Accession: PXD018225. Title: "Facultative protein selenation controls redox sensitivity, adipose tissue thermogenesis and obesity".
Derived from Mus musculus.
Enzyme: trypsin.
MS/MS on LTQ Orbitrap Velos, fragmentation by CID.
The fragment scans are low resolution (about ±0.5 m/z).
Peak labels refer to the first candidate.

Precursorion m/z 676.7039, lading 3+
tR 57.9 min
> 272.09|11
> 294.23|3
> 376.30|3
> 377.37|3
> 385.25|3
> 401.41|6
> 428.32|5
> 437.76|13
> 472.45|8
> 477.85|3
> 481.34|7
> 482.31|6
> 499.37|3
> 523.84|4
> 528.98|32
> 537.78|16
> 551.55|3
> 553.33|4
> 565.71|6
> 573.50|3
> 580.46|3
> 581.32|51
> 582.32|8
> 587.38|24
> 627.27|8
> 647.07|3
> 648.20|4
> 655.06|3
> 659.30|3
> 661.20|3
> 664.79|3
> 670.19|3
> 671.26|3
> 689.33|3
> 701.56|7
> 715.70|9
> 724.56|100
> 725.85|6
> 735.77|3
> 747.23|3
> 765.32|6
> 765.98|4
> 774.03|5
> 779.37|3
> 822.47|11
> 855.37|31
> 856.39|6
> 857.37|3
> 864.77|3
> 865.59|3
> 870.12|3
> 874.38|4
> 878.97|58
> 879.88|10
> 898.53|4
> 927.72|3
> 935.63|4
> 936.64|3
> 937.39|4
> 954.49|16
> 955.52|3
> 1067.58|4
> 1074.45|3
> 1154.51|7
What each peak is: 272.09 y2 +PR, 385.25 y3 +I, 499.37 y4 +N, 855.37 y6 +C[Nethylmaleimide]Q, 954.49 y7 +V, 477.85 y7^2, 1067.58 y8 +L, 1154.51 y9 +S, 724.56 y12^2 +PPV, 774.03 y13^2 +V, 581.32 b3 +[TMT6plex]-DHV, 874.38 b6 +PPV, 437.76 b6^2, 537.78 b8^2 +SL, 587.38 b9^2 +V, 822.47 b12^2 +C[Nethylmaleimide]QN, 878.97 b13^2 +I, 472.45 b7-18^2, 528.98 b8-18^2, 553.33 a3, 627.27 y5 or y10^2, 715.70 y12-18^2 or y12-17^2, 582.32 b3 iso1, 955.52 y7 iso1
Rank 1: [TMT6plex]-DHVPPVSLVC[Nethylmaleimide]QNIPR
Posterior probability: 99%
Precursor error: +3.6 ppm
Cleavages seen: 9 of 14
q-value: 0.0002
Source protein: Large subunit GTPase 1 homolog (Lsg1, Q3UM18)
Residues: 452-466